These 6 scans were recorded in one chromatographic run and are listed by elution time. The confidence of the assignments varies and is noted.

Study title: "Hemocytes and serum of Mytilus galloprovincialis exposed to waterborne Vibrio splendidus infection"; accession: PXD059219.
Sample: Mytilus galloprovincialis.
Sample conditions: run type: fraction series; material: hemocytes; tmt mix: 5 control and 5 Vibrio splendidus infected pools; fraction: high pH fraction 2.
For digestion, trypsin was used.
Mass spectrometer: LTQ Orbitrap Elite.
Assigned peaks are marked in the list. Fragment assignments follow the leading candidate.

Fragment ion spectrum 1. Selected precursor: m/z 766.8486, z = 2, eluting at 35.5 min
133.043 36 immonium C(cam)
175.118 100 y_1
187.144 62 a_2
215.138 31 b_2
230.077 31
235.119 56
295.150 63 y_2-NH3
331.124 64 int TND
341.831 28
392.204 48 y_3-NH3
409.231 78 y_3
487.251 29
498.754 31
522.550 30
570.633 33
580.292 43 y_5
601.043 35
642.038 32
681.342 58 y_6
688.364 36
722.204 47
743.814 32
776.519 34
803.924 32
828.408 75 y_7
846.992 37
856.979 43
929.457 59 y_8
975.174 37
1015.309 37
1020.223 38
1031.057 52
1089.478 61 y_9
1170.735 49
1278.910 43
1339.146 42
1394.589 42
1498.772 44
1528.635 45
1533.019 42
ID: ITNDC[Carbamidomethyl]TFTGNPHR (prob. 0.99)
Mods: carbamidomethylation on C5 | Monoisotopic mass: 1531.6838 Da | Protein match: Uncharacterized protein (MGAL_10B025067, A0A8B6BDZ2) | Protein positions: 71-83

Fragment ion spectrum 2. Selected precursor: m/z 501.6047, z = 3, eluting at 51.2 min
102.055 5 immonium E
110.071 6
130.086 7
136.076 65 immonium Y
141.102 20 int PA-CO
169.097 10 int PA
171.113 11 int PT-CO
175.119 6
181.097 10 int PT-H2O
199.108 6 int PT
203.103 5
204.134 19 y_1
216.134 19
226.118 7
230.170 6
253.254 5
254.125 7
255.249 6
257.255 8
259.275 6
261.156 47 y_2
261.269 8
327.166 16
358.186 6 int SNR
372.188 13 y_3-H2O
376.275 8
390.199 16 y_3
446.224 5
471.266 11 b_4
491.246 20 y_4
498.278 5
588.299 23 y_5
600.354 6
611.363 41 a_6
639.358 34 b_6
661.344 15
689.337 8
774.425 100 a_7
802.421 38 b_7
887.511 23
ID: LSNRPAYLPTEGK[Carbamidomethyl] (prob. 0.60); else LSNRPAYLPTE[Carbamidomethyl]GK (prob. 0.15); else another sequence or form (prob. 0.25)

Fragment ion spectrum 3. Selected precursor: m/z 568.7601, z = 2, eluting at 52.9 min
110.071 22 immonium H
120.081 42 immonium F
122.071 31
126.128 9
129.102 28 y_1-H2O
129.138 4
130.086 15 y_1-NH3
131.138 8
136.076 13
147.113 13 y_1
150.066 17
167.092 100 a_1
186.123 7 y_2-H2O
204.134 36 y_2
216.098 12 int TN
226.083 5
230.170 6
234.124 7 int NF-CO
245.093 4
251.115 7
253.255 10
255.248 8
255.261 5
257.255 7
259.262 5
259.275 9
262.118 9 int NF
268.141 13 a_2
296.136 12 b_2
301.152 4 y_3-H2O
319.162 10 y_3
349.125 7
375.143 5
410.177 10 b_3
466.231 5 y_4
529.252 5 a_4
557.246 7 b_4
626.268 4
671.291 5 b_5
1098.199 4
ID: [Carbamidomethyl]-HTNFNFDGK (prob. 0.45); else H[Carbamidomethyl]TNFNFDGK (prob. 0.25); else another sequence or form (prob. 0.30)

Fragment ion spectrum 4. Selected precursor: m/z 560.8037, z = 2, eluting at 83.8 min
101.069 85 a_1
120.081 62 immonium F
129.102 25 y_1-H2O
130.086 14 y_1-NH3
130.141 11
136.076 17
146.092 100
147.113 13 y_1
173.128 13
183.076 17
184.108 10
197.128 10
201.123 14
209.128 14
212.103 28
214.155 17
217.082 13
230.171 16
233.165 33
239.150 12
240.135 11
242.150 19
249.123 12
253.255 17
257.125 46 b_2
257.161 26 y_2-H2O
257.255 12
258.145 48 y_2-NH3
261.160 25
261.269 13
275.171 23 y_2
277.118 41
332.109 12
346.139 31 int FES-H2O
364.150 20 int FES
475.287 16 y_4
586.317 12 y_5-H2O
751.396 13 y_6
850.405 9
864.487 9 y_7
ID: [Carbamidomethyl]-AQLFESLQK (prob. 0.75); else another sequence or form (prob. 0.25)

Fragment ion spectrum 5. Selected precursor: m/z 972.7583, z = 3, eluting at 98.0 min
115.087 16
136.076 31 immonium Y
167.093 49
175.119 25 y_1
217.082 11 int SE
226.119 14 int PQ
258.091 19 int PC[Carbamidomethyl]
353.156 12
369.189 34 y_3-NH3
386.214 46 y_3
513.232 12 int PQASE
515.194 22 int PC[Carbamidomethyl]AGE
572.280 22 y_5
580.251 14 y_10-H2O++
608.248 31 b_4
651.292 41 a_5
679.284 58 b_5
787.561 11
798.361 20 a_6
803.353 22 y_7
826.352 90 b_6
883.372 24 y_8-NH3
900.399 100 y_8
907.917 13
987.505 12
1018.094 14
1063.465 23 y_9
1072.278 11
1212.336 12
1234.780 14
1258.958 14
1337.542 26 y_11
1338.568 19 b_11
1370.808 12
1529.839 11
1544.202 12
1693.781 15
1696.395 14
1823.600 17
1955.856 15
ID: [Carbamidomethyl]-YYSHAFPQASELQC[Carbamidomethyl]NYPC[Carbamidomethyl]AGEPNR (prob. 0.30); else YYSH[Carbamidomethyl]AFPQASELQC[Carbamidomethyl]NYPC[Carbamidomethyl]AGEPNR (prob. 0.10); else another sequence or form (prob. 0.60)

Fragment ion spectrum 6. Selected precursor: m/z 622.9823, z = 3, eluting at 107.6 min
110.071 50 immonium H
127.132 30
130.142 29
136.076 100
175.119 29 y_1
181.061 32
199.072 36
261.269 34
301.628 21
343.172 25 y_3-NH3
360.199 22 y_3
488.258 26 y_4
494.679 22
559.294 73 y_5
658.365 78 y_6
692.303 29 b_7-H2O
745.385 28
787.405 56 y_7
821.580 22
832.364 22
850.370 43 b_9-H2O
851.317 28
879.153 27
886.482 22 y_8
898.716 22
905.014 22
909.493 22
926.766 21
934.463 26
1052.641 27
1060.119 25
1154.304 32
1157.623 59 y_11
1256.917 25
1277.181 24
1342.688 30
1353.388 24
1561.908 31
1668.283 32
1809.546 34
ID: EDGSAIHSAIVEVAQNAR (prob. 0.90)
Mods: none | Monoisotopic mass: 1865.9232 Da | Protein match: NADH-ubiquinone oxidoreductase 75 kDa subunit, mitochondrial (MGAL_10B061494, A0A8B6H6W6) | Protein positions: 578-595